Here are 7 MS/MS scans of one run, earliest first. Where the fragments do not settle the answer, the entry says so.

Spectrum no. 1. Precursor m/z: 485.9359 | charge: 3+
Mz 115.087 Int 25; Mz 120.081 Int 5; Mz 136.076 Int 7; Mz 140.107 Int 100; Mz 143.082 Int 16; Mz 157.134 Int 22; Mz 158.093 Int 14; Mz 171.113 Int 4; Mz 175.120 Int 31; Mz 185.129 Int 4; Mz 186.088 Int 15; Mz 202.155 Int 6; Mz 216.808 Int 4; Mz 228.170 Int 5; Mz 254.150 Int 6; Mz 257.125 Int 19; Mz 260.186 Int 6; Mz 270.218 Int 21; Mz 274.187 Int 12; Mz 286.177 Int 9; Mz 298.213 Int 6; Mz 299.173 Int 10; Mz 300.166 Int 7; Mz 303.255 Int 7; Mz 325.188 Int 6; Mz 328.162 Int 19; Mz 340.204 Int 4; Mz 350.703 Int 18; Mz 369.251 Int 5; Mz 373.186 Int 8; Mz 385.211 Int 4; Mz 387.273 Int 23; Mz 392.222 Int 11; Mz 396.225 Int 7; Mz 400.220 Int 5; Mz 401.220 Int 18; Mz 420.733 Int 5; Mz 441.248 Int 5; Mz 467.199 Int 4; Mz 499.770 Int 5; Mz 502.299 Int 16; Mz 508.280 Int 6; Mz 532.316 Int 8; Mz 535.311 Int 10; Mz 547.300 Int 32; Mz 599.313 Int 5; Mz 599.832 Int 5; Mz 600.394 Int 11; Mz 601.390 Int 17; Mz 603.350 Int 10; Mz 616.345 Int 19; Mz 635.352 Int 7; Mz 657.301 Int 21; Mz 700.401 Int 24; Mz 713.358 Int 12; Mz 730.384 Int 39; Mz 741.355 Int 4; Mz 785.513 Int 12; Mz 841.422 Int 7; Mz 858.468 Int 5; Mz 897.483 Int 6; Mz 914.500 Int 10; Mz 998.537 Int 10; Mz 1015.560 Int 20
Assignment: AANAITK(+56.03)NNDLVR [fairly confident, 90%]
Elemental formula: C61H106N20O21 | Calculated monoisotopic mass: 1454.7841 Da | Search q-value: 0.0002 | Measured neutral mass: 1454.786 Da
Ions assigned: {"115.087": "a2", "143.082": "b2", "158.093": "y1-NH3", "175.120": "y1", "257.125": "b3", "274.187": "y2", "286.177": "int. AIT", "299.173": "int. NAI", "300.166": "y5-NH3^2", "328.162": "b4", "387.273": "y3", "400.220": "int. TK(+56.03)N", "420.733": "b8^2", "441.248": "b5", "499.770": "y8-NH3^2", "502.299": "y4", "508.280": "y8^2", "599.313": "y5-NH3", "616.345": "y5", "713.358": "y6-NH3", "730.384": "y6", "897.483": "y7-NH3", "914.500": "y7", "998.537": "y8-NH3", "1015.560": "y8"}

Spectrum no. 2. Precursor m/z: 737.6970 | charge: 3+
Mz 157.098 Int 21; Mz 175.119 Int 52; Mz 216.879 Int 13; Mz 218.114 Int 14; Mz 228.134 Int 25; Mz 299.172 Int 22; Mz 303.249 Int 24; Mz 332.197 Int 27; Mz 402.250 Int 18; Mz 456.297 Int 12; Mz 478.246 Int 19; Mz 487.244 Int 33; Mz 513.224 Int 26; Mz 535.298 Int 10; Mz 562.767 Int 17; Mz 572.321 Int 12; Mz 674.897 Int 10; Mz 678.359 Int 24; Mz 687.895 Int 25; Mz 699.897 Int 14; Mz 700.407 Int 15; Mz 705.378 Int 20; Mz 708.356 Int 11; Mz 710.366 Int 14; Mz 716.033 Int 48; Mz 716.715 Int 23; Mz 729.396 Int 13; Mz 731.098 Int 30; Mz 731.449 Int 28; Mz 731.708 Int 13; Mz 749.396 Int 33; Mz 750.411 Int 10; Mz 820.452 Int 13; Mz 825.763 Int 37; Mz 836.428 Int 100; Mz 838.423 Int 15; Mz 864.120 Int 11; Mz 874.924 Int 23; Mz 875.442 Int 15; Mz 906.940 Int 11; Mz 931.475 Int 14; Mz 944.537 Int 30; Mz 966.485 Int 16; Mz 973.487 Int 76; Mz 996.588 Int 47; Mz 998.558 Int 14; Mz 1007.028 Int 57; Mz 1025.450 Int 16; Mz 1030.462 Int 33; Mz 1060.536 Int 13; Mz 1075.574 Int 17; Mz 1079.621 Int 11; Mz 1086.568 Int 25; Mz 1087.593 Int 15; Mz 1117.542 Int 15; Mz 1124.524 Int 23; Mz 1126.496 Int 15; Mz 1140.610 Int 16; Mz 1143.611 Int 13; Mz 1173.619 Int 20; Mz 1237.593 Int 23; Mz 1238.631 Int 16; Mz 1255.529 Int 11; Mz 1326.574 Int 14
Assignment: K(+56.03)NVHM(+15.99)NDNVLHSAFEVGAR picked at isotope +1 [leaning, 70%]; else (+56.03)-KNVHM(+15.99)NDNVLHSAFEVGAR picked at isotope +1 [doubtful, 5%]
The doubt is over which residue is modified.
Measured neutral mass: 2210.069 Da (M+1 peak)
Ions assigned (first sequence): {"175.119": "y1", "228.134": "int. VGA", "299.172": "b2", "402.250": "y4", "478.246": "y9-H2O^2", "487.244": "y9^2", "513.224": "b8^2", "535.298": "b4", "562.767": "b9^2", "678.359": "y6", "716.033": "parent-CH4SO^3", "749.396": "y7", "836.428": "y8", "874.924": "y16-CH4SO^2", "906.940": "y16^2", "973.487": "y9", "1025.450": "b8", "1086.568": "y10", "1124.524": "b9", "1237.593": "b10"}

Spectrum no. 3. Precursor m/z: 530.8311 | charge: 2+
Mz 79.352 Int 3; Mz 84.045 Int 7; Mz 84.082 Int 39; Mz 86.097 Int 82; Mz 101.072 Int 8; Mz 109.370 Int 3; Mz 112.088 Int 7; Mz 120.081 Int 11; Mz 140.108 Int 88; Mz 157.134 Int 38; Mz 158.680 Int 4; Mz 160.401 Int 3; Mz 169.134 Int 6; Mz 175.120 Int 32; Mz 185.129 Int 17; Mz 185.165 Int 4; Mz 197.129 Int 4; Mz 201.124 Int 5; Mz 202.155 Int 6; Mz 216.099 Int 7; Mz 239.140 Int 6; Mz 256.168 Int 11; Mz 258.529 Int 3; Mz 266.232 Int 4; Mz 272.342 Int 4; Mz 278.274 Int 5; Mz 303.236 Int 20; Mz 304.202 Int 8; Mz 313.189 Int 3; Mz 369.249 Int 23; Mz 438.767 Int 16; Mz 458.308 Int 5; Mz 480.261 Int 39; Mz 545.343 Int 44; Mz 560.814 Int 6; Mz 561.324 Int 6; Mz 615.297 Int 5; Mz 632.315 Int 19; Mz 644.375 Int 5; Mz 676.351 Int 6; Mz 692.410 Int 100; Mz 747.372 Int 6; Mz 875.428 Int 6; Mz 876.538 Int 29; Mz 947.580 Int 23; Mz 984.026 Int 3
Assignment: IAK(+56.03)FSK(+56.03)VR [fairly confident, 90%]
Elemental formula: C50H85N13O12 | Calculated monoisotopic mass: 1059.6441 Da | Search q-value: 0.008 | Measured neutral mass: 1059.648 Da
Ions assigned: {"86.097": "immonium L/I", "112.088": "immonium R-NH3", "120.081": "immonium F", "157.134": "a2", "175.120": "y1", "185.129": "b2", "256.168": "int. AK(+56.03)", "369.249": "b3", "438.767": "y6^2", "458.308": "y3", "545.343": "y4", "692.410": "y5", "876.538": "y6", "947.580": "y7"}

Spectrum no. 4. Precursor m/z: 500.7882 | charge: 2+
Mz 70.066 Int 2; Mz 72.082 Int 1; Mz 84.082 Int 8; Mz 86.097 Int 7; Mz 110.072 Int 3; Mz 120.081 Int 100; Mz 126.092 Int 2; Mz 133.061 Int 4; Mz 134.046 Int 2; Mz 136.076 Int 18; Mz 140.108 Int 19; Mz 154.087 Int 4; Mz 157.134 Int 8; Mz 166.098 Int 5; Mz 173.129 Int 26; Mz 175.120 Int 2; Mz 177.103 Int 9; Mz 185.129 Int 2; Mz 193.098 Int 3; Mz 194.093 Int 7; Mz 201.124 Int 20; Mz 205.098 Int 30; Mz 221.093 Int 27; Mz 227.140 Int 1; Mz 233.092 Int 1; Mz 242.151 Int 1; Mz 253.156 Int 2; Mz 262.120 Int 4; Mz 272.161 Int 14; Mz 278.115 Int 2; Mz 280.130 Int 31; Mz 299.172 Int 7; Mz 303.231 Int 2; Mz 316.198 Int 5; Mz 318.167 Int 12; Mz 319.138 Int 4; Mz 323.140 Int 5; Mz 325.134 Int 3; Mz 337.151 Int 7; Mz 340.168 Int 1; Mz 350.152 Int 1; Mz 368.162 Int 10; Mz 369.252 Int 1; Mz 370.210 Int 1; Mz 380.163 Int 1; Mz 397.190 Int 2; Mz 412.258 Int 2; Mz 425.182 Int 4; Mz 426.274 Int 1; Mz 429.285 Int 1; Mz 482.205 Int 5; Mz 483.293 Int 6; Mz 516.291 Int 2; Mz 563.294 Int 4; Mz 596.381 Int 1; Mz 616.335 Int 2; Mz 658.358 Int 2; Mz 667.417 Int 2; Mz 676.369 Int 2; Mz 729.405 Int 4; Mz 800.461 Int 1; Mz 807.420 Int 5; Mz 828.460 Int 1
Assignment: SLALGGK(+56.03)K(+56.03)D [tentative, 60%]
Measured neutral mass: 999.562 Da
Ions assigned: {"86.097": "immonium L/I", "134.046": "y1", "173.129": "a2", "201.124": "b2", "272.161": "b3", "318.167": "y2", "616.335": "y5", "800.461": "y7"}

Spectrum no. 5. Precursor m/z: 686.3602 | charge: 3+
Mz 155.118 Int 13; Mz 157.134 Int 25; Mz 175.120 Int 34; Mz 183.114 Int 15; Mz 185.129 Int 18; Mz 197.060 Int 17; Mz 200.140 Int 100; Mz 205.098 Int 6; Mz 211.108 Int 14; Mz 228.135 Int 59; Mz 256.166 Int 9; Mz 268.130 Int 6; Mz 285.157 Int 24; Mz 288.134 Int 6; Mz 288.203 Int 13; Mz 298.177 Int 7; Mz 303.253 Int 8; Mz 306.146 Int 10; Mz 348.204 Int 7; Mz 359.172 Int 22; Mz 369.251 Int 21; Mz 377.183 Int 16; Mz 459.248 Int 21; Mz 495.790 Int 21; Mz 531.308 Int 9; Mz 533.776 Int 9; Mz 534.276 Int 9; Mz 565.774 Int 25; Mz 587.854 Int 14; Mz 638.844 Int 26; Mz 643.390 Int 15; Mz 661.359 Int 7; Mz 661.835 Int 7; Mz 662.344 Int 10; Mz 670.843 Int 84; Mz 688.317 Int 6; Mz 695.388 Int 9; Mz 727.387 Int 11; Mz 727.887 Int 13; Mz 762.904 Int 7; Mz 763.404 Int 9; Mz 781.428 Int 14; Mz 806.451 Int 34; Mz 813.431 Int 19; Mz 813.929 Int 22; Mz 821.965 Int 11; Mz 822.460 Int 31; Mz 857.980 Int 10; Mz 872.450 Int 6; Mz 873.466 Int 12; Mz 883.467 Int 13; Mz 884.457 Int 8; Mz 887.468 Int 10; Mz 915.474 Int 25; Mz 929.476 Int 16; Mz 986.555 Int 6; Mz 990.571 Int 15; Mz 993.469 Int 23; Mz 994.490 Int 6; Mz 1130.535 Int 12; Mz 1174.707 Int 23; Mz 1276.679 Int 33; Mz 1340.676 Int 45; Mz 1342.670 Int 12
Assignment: NLGFTAIPLHGQM(+15.99)SQSK(+56.03)R [leaning, 75%]
Measured neutral mass: 2056.059 Da
Ions assigned: {"157.134": "int. AI-CO", "175.120": "y1", "185.129": "int. AI", "200.140": "a2", "205.098": "int. GF", "211.108": "b2-NH3", "228.135": "b2", "268.130": "b3-NH3", "285.157": "b3", "288.134": "int. GFT-H2O", "306.146": "int. GFT", "348.204": "int. PLH", "377.183": "int. GFTA", "533.776": "y9-CH4SO^2", "534.276": "y9-CH4SO^2 M+1", "565.774": "y9^2", "638.844": "y11-CH4SO^2", "661.359": "y5", "661.835": "y11-H2O^2", "670.843": "y11^2", "695.388": "y12-CH4SO^2", "727.387": "y12^2", "727.887": "y12^2 M+1", "762.904": "y13^2", "763.404": "y13^2 M+1", "781.428": "y14-CH4SO^2", "813.431": "y14^2", "813.929": "y14^2 M+1", "915.474": "y16^2", "1130.535": "y9", "1276.679": "y11-CH4SO", "1340.676": "y11"}

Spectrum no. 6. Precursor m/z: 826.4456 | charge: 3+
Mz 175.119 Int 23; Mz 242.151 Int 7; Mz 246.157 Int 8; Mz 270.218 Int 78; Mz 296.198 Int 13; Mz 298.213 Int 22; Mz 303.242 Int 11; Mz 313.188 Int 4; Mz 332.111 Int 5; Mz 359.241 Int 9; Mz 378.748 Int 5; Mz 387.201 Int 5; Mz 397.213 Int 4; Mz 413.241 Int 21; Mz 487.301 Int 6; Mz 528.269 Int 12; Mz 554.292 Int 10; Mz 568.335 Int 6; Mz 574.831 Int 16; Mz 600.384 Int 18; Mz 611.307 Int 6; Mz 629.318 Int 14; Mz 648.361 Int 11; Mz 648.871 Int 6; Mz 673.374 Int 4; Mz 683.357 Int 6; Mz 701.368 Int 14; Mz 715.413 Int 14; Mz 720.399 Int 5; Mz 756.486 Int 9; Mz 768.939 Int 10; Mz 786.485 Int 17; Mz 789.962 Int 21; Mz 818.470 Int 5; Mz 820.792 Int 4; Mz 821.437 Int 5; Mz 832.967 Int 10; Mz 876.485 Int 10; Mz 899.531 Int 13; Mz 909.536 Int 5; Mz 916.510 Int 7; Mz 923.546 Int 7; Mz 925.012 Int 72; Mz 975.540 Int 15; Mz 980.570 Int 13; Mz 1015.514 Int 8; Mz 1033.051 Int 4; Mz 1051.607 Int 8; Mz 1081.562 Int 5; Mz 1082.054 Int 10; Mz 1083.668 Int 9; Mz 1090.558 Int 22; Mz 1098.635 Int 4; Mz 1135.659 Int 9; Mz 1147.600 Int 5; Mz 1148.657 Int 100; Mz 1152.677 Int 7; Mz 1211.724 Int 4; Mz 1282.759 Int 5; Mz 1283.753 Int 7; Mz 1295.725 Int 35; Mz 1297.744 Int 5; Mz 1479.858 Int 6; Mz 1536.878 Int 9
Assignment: K(+56.03)LDDTPSGAGK(+56.03)FPAGHSVIQLAR [fairly confident, 90%]
Elemental formula: C110H177N31O34 | Calculated monoisotopic mass: 2476.3074 Da | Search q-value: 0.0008 | Measured neutral mass: 2476.315 Da
Ions assigned: {"175.119": "y1", "242.151": "int. GK(+56.03)", "246.157": "y2", "270.218": "a2", "298.213": "b2", "313.188": "int. AGK(+56.03)", "332.111": "int. DDT", "359.241": "y3", "413.241": "b3", "487.301": "y4", "528.269": "b4", "554.292": "int. PSGAGK(+56.03)", "574.831": "y11^2", "600.384": "y5", "611.307": "b5-H2O", "629.318": "b5", "648.361": "y12^2", "768.939": "y14^2", "786.485": "y7", "832.967": "y16^2", "876.485": "y17^2", "923.546": "y8", "925.012": "y18^2", "975.540": "y19^2", "980.570": "y9", "1033.051": "y20^2", "1051.607": "y10", "1081.562": "y21-H2O^2", "1082.054": "y21-NH3^2", "1090.558": "y21^2", "1148.657": "y11", "1295.725": "y12", "1479.858": "y13", "1536.878": "y14"}

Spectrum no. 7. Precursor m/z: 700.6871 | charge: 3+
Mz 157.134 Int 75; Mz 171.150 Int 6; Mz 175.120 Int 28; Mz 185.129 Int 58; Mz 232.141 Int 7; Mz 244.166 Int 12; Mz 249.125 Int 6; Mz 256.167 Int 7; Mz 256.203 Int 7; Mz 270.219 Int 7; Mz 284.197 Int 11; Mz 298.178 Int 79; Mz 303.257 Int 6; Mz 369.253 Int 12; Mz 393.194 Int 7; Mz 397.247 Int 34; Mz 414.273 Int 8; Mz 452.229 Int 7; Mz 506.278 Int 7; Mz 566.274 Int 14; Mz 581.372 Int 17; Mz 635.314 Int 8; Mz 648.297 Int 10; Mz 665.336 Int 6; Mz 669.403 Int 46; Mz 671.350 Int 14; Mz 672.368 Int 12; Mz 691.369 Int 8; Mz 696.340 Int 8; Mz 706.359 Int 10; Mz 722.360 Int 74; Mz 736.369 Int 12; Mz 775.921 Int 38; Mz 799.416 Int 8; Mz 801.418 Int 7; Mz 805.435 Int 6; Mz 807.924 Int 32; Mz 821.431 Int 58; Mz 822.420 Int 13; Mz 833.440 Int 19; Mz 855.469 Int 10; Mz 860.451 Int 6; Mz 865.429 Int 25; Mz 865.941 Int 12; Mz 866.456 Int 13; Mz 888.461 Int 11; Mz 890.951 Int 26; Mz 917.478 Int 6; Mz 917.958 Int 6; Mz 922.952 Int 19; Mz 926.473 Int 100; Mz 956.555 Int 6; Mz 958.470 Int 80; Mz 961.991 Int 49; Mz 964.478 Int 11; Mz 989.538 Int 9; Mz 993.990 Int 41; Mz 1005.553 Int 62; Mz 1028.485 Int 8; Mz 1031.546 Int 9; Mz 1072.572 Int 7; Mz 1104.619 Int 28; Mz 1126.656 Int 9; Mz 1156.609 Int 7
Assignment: LAADDFRVK(+56.03)YETELAM(+15.99)R [fairly confident, 90%]
Elemental formula: C92H146N24O30S | Calculated monoisotopic mass: 2099.0357 Da | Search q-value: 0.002 | Measured neutral mass: 2099.039 Da
Ions assigned: {"157.134": "a2", "175.120": "y1", "185.129": "b2", "256.167": "b3", "393.194": "y3", "506.278": "y4", "672.368": "y6-CH4SO", "736.369": "y6", "775.921": "y12-CH4SO^2", "799.416": "y12-NH3^2", "801.418": "y7-CH4SO", "807.924": "y12^2", "833.440": "y13-CH4SO^2", "865.429": "y13^2", "888.461": "b8", "890.951": "y14-CH4SO^2", "922.952": "y14^2", "926.473": "y15-CH4SO^2", "958.470": "y15^2", "961.991": "y16-CH4SO^2", "964.478": "y8-CH4SO", "993.990": "y16^2", "1028.485": "y8"}

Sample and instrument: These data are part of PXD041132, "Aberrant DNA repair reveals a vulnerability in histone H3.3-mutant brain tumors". Organism of origin: Homo sapiens. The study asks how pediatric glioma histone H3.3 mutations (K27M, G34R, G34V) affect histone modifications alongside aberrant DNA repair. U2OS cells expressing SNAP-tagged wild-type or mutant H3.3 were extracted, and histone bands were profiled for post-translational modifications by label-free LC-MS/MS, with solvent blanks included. Sample conditions: strain: U2OS; material: cells (histone gel bands from total extract). The proteins were cleaved with trypsin. These are HCD spectra acquired on Q Exactive HF.